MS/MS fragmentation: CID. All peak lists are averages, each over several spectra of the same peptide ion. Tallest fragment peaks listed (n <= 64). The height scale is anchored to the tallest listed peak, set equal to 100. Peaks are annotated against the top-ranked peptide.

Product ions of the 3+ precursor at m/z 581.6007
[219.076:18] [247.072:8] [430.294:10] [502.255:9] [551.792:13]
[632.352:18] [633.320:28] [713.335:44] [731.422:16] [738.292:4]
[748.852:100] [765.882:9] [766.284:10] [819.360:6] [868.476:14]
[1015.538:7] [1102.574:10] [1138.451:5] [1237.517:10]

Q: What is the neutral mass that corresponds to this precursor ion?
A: The neutral mass is 1741.780 Da, from (m/z − 1.00728) × 3.

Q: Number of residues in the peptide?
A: It has 15 residues.

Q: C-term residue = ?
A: Lysine (K).

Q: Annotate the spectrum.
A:
| m/z | ion |
|---|---|
| 748.852 | y13++ |
| 713.335 | y12++ |
| 633.320 | y11++ |
| 219.076 | a2 |
| 632.352 | y6 |
| 731.422 | y7 |
| 868.476 | y8 |
| 551.792 | y10++ |
| 1102.574 | y10 |
| 430.294 | y4 |
| 247.072 | b2 |
| 1015.538 | y9 |

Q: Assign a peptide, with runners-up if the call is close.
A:
#1 DMAC[+57.0215]YSFHVSDAVLK: 99%

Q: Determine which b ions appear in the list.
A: b2.

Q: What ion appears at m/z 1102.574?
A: At m/z 1102.574 the ion is y10, which denotes the last 10 residues (SFHVSDAVLK), charge 1+.

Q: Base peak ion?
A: You are looking at y13++ at m/z 748.852, which corresponds to the last 13 residues (ACYSFHVSDAVLK), charge 2+.